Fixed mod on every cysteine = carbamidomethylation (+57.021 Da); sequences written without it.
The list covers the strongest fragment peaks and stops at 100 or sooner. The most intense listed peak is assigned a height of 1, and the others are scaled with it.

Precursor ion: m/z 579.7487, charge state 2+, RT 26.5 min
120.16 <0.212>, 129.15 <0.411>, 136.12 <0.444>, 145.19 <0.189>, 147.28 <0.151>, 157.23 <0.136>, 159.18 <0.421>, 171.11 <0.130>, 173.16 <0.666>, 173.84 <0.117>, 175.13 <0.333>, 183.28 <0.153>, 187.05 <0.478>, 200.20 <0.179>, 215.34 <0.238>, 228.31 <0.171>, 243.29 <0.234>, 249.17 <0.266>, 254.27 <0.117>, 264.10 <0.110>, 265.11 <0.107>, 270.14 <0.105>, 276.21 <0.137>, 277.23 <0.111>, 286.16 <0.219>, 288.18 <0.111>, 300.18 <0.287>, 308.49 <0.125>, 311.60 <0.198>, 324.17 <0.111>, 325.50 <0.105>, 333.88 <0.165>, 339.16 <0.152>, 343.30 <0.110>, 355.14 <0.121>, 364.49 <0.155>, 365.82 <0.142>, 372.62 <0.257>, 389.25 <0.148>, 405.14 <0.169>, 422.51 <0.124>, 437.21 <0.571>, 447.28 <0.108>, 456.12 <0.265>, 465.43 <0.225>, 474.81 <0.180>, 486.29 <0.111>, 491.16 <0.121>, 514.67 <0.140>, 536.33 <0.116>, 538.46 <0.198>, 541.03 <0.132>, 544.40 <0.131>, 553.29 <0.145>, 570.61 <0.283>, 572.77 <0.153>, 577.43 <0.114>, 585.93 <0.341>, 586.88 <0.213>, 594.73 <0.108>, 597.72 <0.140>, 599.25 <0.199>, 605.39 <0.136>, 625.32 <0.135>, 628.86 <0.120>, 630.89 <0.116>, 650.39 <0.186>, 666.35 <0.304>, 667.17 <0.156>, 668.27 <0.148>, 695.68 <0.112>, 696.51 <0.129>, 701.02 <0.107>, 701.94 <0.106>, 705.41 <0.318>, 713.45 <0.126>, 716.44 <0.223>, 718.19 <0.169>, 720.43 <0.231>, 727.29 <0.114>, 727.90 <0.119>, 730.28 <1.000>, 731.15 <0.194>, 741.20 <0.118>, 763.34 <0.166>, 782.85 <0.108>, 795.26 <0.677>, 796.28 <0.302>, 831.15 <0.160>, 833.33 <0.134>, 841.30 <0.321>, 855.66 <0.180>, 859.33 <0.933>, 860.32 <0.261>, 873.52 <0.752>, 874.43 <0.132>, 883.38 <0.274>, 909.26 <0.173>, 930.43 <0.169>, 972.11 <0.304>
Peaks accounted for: 730.28 is y5 | 859.33 is y6 | 187.05 is b2 | 159.18 is a2 | 175.13 is y1 | 300.18 is b3 | 883.38 is b7 | 860.32 is y6+i | 120.16 is imm. F | 731.15 is y5+i | 553.29 is y4-NH3 | 365.82 is y5^2 | 276.21 is y2
Putative peptide: DAIECFM[Oxidation]TR
Assignment confidence: confident
Chemical formula: C47H75N13O17S2 | Matched intensity: 22% | Cleavages seen: 5 of 8 | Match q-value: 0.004 | Order not fixed by the main ion series: D1-A2, C5-M7

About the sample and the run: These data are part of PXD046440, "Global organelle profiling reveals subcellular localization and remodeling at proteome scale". Species listed for the study: Homo sapiens and Human coronavirus OC43. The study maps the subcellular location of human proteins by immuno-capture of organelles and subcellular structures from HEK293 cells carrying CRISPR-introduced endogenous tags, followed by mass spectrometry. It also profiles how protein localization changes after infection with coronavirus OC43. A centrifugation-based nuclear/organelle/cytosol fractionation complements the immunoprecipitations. Recorded for this sample: strain: HEK293; material: cells. Protein digestion was performed with trypsin. Mass spectrometer Orbitrap Fusion Lumos, fragmentation HCD. MS2 resolution: low (0.5 m/z tolerance).